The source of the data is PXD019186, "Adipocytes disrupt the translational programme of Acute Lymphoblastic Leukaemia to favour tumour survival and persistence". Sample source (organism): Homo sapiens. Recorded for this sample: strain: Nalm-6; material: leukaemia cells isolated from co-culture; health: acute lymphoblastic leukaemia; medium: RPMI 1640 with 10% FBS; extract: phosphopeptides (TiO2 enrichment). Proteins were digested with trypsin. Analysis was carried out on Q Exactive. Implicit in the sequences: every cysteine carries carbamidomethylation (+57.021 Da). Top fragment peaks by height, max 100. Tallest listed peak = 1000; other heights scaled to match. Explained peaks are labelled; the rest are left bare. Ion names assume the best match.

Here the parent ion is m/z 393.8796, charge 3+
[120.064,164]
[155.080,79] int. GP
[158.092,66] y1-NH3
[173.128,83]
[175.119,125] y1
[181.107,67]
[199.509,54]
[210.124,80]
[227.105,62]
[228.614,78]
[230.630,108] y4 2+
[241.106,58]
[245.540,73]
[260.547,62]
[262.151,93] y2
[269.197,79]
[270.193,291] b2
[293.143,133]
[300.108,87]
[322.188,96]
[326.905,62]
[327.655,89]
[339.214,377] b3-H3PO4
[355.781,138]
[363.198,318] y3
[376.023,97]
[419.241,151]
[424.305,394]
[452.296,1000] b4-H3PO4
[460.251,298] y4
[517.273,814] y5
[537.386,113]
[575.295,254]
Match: RLS[Phospho]IIGPTSR
Confidence: 99%
PTMs: phosphorylation on S3
Calculated monoisotopic mass: 1178.6173 Da
Bonds covered: 6 of 9
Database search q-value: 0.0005
Species: Homo sapiens